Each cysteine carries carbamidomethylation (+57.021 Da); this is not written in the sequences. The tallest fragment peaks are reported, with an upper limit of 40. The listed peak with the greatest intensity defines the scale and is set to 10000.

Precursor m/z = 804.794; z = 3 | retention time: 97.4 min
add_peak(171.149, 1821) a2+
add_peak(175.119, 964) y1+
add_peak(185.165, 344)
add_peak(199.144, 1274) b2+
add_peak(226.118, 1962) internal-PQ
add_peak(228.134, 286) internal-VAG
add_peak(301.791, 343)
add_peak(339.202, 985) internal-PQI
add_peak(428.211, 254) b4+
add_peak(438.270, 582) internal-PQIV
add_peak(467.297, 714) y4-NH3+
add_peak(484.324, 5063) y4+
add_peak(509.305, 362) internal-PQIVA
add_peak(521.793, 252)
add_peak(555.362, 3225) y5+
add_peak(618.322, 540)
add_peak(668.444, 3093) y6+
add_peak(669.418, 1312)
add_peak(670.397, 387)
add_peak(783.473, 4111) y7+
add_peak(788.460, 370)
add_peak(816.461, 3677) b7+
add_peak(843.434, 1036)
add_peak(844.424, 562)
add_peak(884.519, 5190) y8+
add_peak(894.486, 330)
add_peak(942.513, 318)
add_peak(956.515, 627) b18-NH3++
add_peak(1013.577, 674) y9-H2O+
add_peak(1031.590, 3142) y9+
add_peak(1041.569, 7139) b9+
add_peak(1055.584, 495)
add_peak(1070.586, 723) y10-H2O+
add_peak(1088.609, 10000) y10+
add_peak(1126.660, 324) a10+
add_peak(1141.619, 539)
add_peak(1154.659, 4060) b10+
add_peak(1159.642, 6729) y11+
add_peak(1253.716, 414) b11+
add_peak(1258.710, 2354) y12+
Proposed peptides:
1. VVNDKIFPQIVAGFTDLAPIVR	0.99
Molecular formula: C113H182N28O30
Calculated mass: 2411.3577 Da
Explained intensity: 91%
Cleavages seen: 14 of 21
Protein: Protein kinase domain-containing protein (SMACR_07848, A0A8S8ZTK9)
Order not shown by the fragments: N3-D4, K5-F7, P8-Q9, P19-V21

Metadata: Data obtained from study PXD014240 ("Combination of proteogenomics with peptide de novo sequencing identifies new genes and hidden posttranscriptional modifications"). Species sampled: Sordaria macrospora. Digestion was done with trypsin.